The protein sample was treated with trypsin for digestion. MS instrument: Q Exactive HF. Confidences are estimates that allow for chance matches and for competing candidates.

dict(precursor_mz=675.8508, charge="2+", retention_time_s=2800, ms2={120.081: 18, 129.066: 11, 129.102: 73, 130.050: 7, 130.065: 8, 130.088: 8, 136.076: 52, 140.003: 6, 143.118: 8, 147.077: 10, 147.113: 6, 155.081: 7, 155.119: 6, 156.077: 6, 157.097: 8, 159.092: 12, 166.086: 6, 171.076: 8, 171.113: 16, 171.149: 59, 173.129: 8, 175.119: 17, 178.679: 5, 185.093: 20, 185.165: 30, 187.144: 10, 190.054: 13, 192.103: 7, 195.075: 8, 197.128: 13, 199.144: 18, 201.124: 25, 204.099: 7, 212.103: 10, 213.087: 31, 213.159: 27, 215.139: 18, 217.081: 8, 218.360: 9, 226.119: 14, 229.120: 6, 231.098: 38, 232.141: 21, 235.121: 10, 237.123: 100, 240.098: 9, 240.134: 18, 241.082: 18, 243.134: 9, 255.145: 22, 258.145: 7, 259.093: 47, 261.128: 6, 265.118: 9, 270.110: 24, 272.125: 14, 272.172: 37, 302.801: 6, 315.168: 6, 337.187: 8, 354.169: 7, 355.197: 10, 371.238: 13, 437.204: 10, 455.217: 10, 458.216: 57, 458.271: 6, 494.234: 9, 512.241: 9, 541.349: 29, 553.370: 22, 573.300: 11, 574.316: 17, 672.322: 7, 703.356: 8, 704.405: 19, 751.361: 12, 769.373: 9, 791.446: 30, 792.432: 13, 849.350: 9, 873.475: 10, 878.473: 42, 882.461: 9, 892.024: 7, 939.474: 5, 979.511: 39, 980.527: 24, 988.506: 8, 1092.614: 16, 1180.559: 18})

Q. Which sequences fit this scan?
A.
  EELTSSYGLVPR - 0.99

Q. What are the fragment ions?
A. {"136.076": "imm(Y)", "175.119": "y1", "231.098": "a2", "241.082": "b2-H2O", "255.145": "y2-NH3", "259.093": "b2", "272.172": "y2", "354.169": "b3-H2O", "371.238": "y3", "455.217": "b4-H2O", "541.349": "y5", "704.405": "y6", "791.446": "y7", "849.350": "b8-H2O", "878.473": "y8", "979.511": "y9", "1092.614": "y10"}

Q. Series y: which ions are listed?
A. y1, y2, y3, y5, y6, y7, y8, y9 and y10.

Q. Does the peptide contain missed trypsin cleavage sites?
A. Missed cleavages: none.

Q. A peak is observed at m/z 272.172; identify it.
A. The ion observed at m/z 272.172 is y2. It represents the last 2 residues (PR), charge 1+.